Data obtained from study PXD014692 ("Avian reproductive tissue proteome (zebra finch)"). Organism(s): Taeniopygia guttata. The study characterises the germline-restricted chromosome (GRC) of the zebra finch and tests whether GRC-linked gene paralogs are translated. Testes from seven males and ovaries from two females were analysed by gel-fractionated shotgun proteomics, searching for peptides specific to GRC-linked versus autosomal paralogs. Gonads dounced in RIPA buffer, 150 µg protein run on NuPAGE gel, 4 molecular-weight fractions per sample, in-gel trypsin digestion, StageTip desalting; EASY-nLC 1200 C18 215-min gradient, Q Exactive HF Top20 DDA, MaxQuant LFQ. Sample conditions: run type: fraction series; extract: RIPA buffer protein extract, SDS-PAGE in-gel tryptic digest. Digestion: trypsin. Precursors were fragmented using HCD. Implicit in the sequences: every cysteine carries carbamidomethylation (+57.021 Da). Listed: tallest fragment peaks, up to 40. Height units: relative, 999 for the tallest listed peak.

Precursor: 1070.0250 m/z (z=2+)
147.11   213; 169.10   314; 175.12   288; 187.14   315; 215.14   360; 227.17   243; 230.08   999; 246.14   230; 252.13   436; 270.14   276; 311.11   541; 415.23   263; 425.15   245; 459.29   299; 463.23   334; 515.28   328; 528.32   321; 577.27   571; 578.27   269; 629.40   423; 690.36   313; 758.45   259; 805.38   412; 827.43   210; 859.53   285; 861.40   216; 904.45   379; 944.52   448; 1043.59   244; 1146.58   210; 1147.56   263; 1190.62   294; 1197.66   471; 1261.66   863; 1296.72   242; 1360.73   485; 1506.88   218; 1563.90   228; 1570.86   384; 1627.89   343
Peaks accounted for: 147.11 = y1 +K, 459.29 = y4 +NVV, 629.40 = y6 +GL, 944.52 = y8 +WE, 1043.59 = y9 +V, 1190.62 = y10 +M(ox), 1261.66 = y11 +A, 1360.73 = y12 +V, 1570.86 = y14 +PI, 1627.89 = y15 +G, 311.11 = b2 +YM(ox), 425.15 = b3 +N, 1197.66 = y11-CH4SO, 1563.90 = y15-CH4SO
Peptide: YM(ox)NSGPIVAM(ox)VWEGLNVVK, 90%
PTMs: oxidation on M2 and oxidation on M10
Theoretical neutral mass: 2138.0540 Da
Precursor error: -8.7 ppm
Bond coverage: 12 of 18
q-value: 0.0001
Precursor neutral mass: 2138.035 Da